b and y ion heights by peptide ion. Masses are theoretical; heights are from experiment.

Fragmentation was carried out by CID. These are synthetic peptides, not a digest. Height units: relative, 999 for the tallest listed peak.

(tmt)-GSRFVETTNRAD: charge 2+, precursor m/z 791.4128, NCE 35
530.325	53 "b(3)"
611.325	53 "b(9) 2+"
677.393	421 "b(4)"
689.375	736 "b(10) 2+"
724.894	999 "b(11) 2+"
776.462	105 "b(5)"
905.504	526 "b(6)"
1052.501	158 "y(9)"
1221.642	53 "b(9)"

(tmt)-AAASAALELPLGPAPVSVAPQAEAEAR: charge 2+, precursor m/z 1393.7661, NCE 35
443.282	40 "b(3)"
446.236	10 "y(4)"
530.314	80 "b(4)"
575.278	10 "y(5)"
601.351	140 "b(5)"
646.315	20 "y(6)"
672.388	280 "b(6)"
785.472	210 "b(7)"
871.427	220 "y(8)"
914.514	799 "b(8)"
937.013	20 "y(19) 2+"
942.464	120 "y(9)"
1027.599	719 "b(9)"
1041.532	30 "y(10)"
1093.594	10 "y(22) 2+"
1124.651	20 "b(10)"
1128.564	70 "y(11)"
1129.113	30 "y(23) 2+"
1227.633	20 "y(12)"
1237.735	160 "b(11)"
1243.666	10 "y(26) 2+"
1294.757	130 "b(12)"
1324.686	270 "y(13)"
1462.847	20 "b(14)"
1492.775	230 "y(15)"
1549.797	270 "y(16)"
1662.881	30 "y(17)"
1759.934	999 "y(18)"
1845.068	10 "b(18)"
1873.018	270 "y(19)"
1916.105	80 "b(19)"

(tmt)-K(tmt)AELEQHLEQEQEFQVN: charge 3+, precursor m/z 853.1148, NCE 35
515.321	100 "b(5) 2+"
579.350	50 "b(6) 2+"
647.880	150 "b(7) 2+"
704.422	400 "b(8) 2+"
768.943	350 "b(9) 2+"
832.972	250 "b(10) 2+"
897.494	500 "b(11) 2+"
961.523	450 "b(12) 2+"
1026.044	999 "b(13) 2+"
1099.578	949 "b(14) 2+"
1163.608	600 "b(15) 2+"
1213.142	50 "b(16) 2+"

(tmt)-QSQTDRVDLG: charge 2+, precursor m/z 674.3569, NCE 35
358.229	60 "b(1)"
445.261	20 "b(2)"
473.251	90 "b(6) 2+"
522.785	40 "b(7) 2+"
559.320	190 "y(5)"
573.319	50 "b(3)"
580.299	999 "b(8) 2+"
636.841	150 "b(9) 2+"
775.394	20 "y(7)"
789.394	230 "b(5)"
903.453	10 "y(8)"
990.485	80 "y(9)"

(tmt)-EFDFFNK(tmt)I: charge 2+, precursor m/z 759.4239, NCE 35
359.213	150 "b(1)"
489.360	90 "y(2)"
506.281	80 "b(2)"
506.787	10 "y(6) 2+"
603.403	140 "y(3)"
621.308	999 "b(3)"
693.877	370 "b(7) 2+"
768.377	80 "b(4)"
897.540	859 "y(5)"
915.445	80 "b(5)"
1012.567	120 "y(6)"
1029.488	70 "b(6)"
1159.635	190 "y(7)"

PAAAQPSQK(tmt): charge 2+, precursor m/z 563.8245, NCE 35
169.097	32 "b(2)"
240.134	143 "b(3)"
311.171	111 "b(4)"
344.713	63 "y(4) 2+"
376.276	111 "y(1)"
439.230	460 "b(5)"
444.261	16 "y(6) 2+"
479.780	63 "y(7) 2+"
504.334	63 "y(2)"
515.298	32 "y(8) 2+"
536.283	48 "b(6)"
591.366	48 "y(3)"
688.419	999 "y(4)"
751.373	32 "b(8)"
816.478	63 "y(5)"
887.515	32 "y(6)"

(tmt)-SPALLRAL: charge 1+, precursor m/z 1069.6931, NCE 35
317.202	70 "b(1)"
359.240	30 "y(3)"
472.324	50 "y(4)"
485.292	240 "b(3)"
585.408	60 "y(5)"
598.376	559 "b(4)"
656.445	30 "y(6)"
711.460	569 "b(5)"
753.498	360 "y(7)"
867.561	999 "b(6)"
938.598	599 "b(7)"

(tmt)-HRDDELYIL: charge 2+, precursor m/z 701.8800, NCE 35
245.186	20 "y(2)"
367.229	10 "b(1)"
377.196	160 "b(4) 2+"
441.717	80 "b(5) 2+"
498.259	150 "b(6) 2+"
521.333	30 "y(4)"
523.330	20 "b(2)"
579.791	999 "b(7) 2+"
636.333	639 "b(8) 2+"
638.357	120 "b(3)"
650.376	10 "y(5)"
753.384	100 "b(4)"
882.427	20 "b(5)"
995.511	50 "b(6)"
1158.574	130 "b(7)"

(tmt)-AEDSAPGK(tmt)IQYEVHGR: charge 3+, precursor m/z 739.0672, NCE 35
232.140	20 "y(2)"
301.207	50 "b(1)"
369.199	50 "y(3)"
430.250	100 "b(2)"
444.720	20 "y(7) 2+"
468.268	170 "y(4)"
501.262	20 "y(8) 2+"
545.277	569 "b(3)"
597.310	60 "y(5)"
607.843	270 "b(8) 2+"
632.309	160 "b(4)"
664.385	180 "b(9) 2+"
679.891	80 "y(9) 2+"
703.346	300 "b(5)"
708.401	100 "y(10) 2+"
728.414	140 "b(10) 2+"
756.928	420 "y(11) 2+"
760.374	90 "y(6)"
792.446	130 "y(12) 2+"
800.399	40 "b(6)"
809.946	110 "b(11) 2+"
835.962	999 "y(13) 2+"
857.420	20 "b(7)"
874.467	579 "b(12) 2+"
888.432	110 "y(7)"
893.476	150 "y(14) 2+"
924.001	250 "b(13) 2+"
957.997	110 "y(15) 2+"
992.531	120 "b(14) 2+"
1001.516	100 "y(8)"
1021.041	280 "b(15) 2+"
1358.774	20 "y(9)"
1512.848	40 "y(11)"

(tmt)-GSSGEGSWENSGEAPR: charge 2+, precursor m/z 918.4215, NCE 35
272.172	40 "y(2)"
287.192	50 "b(1)"
343.209	370 "y(3)"
374.224	110 "b(2)"
430.199	10 "y(8) 2+"
461.256	120 "b(3)"
472.251	30 "y(4)"
518.277	140 "b(4)"
529.273	90 "y(5)"
616.305	190 "y(6)"
647.320	739 "b(5)"
704.341	230 "b(6)"
730.348	739 "y(7)"
731.813	200 "y(14) 2+"
791.373	390 "b(7)"
859.390	240 "y(8)"
977.453	290 "b(8)"
1045.470	290 "y(9)"
1106.495	739 "b(9)"
1132.502	170 "y(10)"
1189.523	999 "y(11)"
1220.538	280 "b(10)"
1307.570	130 "b(11)"
1318.566	90 "y(12)"
1364.592	90 "b(12)"
1375.587	220 "y(13)"
1462.619	160 "y(14)"
1493.634	649 "b(13)"
1549.651	110 "y(15)"
1564.671	360 "b(14)"
1661.724	150 "b(15)"